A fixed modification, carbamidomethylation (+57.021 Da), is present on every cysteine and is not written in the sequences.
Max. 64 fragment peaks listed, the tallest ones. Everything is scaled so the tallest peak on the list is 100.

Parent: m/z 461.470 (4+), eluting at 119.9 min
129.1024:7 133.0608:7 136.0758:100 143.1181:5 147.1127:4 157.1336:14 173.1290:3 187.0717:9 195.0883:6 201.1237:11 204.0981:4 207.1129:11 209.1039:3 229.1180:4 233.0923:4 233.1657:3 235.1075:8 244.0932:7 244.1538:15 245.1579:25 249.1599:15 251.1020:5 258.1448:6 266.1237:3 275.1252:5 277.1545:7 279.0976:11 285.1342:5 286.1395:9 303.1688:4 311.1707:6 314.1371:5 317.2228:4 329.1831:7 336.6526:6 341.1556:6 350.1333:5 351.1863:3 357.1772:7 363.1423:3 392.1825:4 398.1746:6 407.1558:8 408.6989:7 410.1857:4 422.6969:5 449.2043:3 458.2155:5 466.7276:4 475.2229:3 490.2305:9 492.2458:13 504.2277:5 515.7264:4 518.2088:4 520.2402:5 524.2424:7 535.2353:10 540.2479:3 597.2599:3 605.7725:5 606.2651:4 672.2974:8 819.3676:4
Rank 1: IYADGIYDLFHHGHAN
Confidence: high, 99%
Modified residues: none | Formula: C85H115N23O24 | Calculated monoisotopic mass: 1841.8485 Da | Protein match: Putative choline-phosphate cytidylyltransferase (pcyt-1, P49583) | Position in protein: 83-98 | Taxon: Caenorhabditis elegans | Peptide ends: one end was not made by the enzyme
Fragment matches:
133.06 y1
136.08 Y immonium
187.07 y2-17
195.09 HG internal
201.12 DL-28 internal
204.10 y2
207.11 YA-28 internal
209.10 HA internal
229.12 DL internal
235.11 YA internal
244.09 ADG internal
249.16 a2
251.10 YD-28 internal
266.12 GHA internal
275.13 HH internal
277.15 b2
279.10 YD internal
285.13 FH internal
286.14 DGI internal
336.65 y6^2
341.16 y3
350.13 YAD internal
357.18 ADGI internal
392.18 IYD internal
398.17 y4
407.16 YADG internal
410.19 y7^2
449.20 DGIY internal
458.22 y8-17^2
466.73 y8^2
492.25 a5
515.73 y9-17^2
518.21 y5-17
520.24 b5
524.24 y9^2
535.24 y5
597.26 y10-17^2
605.77 y10^2
672.30 y6
819.37 y7

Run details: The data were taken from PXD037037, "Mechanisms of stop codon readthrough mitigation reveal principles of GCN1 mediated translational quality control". The study's record names Caenorhabditis elegans and Homo sapiens. Digestion: trypsin. The peptide ions were fragmented by HCD; the mass spectrometer was Q Exactive HF.